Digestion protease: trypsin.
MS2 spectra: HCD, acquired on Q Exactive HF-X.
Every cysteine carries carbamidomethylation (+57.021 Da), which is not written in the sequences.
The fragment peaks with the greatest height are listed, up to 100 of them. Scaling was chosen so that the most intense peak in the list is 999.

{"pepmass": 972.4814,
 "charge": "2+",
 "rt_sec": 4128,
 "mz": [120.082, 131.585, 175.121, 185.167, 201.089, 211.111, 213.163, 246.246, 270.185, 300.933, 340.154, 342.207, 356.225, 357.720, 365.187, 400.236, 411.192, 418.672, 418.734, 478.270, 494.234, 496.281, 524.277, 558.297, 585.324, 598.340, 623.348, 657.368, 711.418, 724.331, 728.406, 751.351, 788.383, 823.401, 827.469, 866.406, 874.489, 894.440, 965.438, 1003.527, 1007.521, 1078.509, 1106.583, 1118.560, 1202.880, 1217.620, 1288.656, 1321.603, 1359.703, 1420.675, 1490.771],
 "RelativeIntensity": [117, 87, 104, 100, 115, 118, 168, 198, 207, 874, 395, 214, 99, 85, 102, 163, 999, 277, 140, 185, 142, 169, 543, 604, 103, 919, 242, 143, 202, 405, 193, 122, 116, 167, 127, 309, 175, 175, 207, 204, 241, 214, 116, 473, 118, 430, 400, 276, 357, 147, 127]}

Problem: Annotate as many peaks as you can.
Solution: 365.187 is y3 +M[Oxidation]AK, 494.234 is y4 +E, 965.438 is y8, 1078.509 is y9 +I, 1321.603 is y11 +NE, 1420.675 is y12 +V, 211.111 is b2 +[Gln->pyro-Glu]-QV, 340.154 is b3 +E, 411.192 is b4 +A, 524.277 is b5 +I, 623.348 is b6 +V, 496.281 is a5

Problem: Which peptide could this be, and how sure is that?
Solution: [Gln->pyro-Glu]-QVEAIVNEIVDQEEM[Oxidation]AK
How sure: 99%
Apparently also in the isolation window: VLELMAAVDEYIPTPQR (2+, m/z 973.03): 175.121 is y1, 213.163 is b2, 342.207 is b3, 400.236 is y3, 598.340 is y5, 657.368 is b6, 711.418 is y6, 728.406 is b7, 874.489 is y7, 1003.527 is y8, 1118.560 is y9, 1359.703 is y12